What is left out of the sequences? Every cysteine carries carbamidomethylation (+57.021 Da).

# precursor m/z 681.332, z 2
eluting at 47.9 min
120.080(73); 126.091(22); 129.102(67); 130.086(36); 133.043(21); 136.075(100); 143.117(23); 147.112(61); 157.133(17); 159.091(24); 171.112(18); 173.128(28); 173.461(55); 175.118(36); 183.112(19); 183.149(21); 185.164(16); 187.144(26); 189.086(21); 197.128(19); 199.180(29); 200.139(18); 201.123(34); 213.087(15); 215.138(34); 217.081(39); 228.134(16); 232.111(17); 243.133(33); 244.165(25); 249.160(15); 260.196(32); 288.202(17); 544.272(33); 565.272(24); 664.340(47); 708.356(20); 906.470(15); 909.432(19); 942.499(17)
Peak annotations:
129.102,y1-H2O
130.086,y1-NH3
136.075,imm. Y
147.112,y1
183.112,a2
260.196,y2
909.432,y7
ID: [-17.0265]-QVLENNEYELK [90%]
Chemical formula: C60H92N14O22; Backbone bonds with an ion: 3 of 10; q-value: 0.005

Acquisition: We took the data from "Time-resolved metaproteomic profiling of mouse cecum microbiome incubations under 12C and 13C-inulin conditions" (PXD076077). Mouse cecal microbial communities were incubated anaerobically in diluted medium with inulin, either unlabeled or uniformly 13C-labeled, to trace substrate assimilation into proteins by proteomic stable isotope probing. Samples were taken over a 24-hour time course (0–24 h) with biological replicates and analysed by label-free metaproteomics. The proteins had been digested by trypsin. The instrument in this experiment was Orbitrap Fusion; ions were fragmented by HCD.